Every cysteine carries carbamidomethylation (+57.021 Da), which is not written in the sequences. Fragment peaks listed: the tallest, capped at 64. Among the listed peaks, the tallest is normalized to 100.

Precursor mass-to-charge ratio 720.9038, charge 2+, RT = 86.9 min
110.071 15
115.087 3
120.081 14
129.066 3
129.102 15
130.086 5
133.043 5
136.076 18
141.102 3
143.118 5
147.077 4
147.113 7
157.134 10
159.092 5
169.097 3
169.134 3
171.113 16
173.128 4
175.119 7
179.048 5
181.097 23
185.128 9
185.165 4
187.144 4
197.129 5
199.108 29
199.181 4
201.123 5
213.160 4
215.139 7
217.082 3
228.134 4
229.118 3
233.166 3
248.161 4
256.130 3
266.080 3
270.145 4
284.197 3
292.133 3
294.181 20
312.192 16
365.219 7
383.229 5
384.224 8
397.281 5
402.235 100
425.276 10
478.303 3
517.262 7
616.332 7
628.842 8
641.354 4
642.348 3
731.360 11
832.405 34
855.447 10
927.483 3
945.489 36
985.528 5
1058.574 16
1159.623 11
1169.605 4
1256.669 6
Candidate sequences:
1. IAPTILTDVDPGTK (99%)
Molecular formula: C64H109N15O22; Precursor mass error: +4.1 ppm; Explained intensity: 75%; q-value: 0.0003; Cleavage: one end was not made by the enzyme; Order taken from the database: I1-A2, P11-G12
Fragment annotation:
110.071 15 n/a
115.087 3 n/a
120.081 14 n/a
129.066 3 n/a
129.102 15 y1-H2O+
130.086 5 y1-NH3+
133.043 5 n/a
136.076 18 n/a
141.102 3 int(AP-CO)
143.118 5 n/a
147.077 4 n/a
147.113 7 y1+
157.134 10 a2+
159.092 5 n/a
169.097 3 int(AP)
169.134 3 n/a
171.113 16 int(PT-CO)
173.128 4 n/a
175.119 7 n/a
179.048 5 n/a
181.097 23 int(PT-H2O)
185.128 9 b2+
185.165 4 n/a
187.144 4 int(TI-CO)
197.129 5 int(TI-H2O)
199.108 29 int(PT)
199.181 4 n/a
201.123 5 n/a
213.160 4 n/a
215.139 7 int(TI)
217.082 3 int(TD)
228.134 4 n/a
229.118 3 n/a
233.166 3 n/a
248.161 4 y2+
256.130 3 int(PGT)
266.080 3 n/a
270.145 4 int(APT)
284.197 3 n/a
292.133 3 n/a
294.181 20 int(PTI-H2O)
312.192 16 int(PTI)
365.219 7 b4-H2O+
383.229 5 b4+
384.224 8 y4-H2O+
397.281 5 n/a
402.235 100 y4+
425.276 10 int(PTIL)
478.303 3 b5-H2O+
517.262 7 y5+
616.332 7 y6+
628.842 8 y12++
641.354 4 int(PTILTD)
642.348 3 n/a
731.360 11 y7+
832.405 34 y8+
855.447 10 n/a
927.483 3 y9-H2O+
945.489 36 y9+
985.528 5 n/a
1058.574 16 y10+
1159.623 11 y11+
1169.605 4 n/a
1256.669 6 y12+

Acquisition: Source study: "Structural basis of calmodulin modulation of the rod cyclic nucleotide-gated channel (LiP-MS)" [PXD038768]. Species of origin: Bos taurus. Experimental condition: material: rod outer segment membranes. Proteolysis was carried out with trypsin. Precursors were fragmented using HCD; instrument: Orbitrap Exploris 480.